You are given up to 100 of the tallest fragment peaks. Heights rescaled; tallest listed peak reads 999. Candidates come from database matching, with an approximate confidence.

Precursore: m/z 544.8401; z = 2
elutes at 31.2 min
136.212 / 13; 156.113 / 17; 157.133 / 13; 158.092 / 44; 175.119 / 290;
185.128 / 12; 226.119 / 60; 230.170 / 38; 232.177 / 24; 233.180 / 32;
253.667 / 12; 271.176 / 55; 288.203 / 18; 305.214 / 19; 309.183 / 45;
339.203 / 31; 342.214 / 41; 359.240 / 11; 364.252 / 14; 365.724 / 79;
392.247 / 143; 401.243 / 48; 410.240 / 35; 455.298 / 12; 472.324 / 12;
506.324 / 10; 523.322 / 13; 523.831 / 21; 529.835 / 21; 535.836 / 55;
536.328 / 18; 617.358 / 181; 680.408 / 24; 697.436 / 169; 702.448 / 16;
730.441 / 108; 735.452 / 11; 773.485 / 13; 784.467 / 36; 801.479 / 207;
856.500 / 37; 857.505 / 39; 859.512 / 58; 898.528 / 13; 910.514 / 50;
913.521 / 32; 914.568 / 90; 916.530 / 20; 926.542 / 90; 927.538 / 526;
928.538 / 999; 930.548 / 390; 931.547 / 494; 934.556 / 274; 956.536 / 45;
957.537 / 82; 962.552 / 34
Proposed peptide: (tmtpro)-SPQLALR
Certainty: secure, 98%
Other contenders: none
Modifications: a TMTpro tag on the N-terminus | Formula: C42[13C]7H86N12[15N]2O13 | Calculated monoisotopic mass: 1087.6674 Da | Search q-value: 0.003 | Source protein: UBX domain-containing protein 6 (Ubxn6, Q99PL6) | Location: 36-42 | Taxon: Mus musculus | Observed mass: 1087.666 Da | Order taken from the database: P2-Q3
Peak assignments: 175.119 -> y1 | 801.479 -> b5 | 617.358 -> b3 | 697.436 -> y6 | 392.247 -> b1 | 730.441 -> b4 | 914.568 -> b6 | 535.836 -> p-H2O++ | 271.176 -> y2-NH3 | 158.092 -> y1-NH3 | 342.214 -> y3-NH3 | 410.240 -> internal-PQLA | 339.203 -> internal-PQL | 680.408 -> y6-NH3 | 305.214 -> whole tag | 288.203 -> y2 | 536.328 -> p-NH3++ | 702.448 -> a4 | 364.252 -> a1 | 773.485 -> a5 | 523.322 -> internal-PQLAL | 472.324 -> y4 | 455.298 -> y4-NH3 | 359.240 -> y3

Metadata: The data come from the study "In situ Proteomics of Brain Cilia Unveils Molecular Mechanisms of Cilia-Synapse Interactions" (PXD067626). Species of origin: Mus musculus. Experimental condition: extract: streptavidin-enriched biotinylated proteins; fraction: fraction 9. Digested with trypsin. The method of fragmentation was HCD.